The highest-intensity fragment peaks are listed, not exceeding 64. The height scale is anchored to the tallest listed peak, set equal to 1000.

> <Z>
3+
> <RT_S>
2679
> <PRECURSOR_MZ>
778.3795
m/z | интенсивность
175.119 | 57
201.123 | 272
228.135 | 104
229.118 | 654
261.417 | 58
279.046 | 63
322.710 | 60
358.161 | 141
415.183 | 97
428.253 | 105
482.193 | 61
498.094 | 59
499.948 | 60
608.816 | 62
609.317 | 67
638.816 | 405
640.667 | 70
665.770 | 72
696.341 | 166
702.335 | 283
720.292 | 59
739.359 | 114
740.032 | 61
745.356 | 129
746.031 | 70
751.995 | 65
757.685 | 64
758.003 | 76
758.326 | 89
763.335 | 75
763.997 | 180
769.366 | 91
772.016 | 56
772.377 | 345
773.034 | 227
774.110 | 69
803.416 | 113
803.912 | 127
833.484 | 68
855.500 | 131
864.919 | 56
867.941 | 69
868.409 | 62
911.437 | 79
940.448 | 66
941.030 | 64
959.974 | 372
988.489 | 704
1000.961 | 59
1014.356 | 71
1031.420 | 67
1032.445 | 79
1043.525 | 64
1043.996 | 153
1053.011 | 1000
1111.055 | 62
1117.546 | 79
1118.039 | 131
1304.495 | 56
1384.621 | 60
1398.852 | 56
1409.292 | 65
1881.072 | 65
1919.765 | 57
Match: VEEGPSEEIFTMEPLPHVHR
How sure: very strong, 99%
PTMs: none
Explained intensity: 55%
Observed mass: 2332.117 Da
Ions assigned: 175.119 is y1, 201.123 is a2, 229.118 is b2, 358.161 is b3, 415.183 is b4, 428.253 is y7^2, 608.816 is y10^2, 609.317 is y10^2 iso1, 745.356 is y19^3, 772.377 is precursor-H2O^3, 803.416 is y13^2, 803.912 is y13^2 iso1, 855.500 is y7, 867.941 is y14^2, 959.974 is y16^2, 988.489 is y17^2, 1043.996 is y18-H2O^2, 1053.011 is y18^2, 1117.546 is y19^2, 1118.039 is y19^2 iso1

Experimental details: Conditions of this sample: run type: standard. Fragmented by HCD. Origin: chemical peptide synthesis.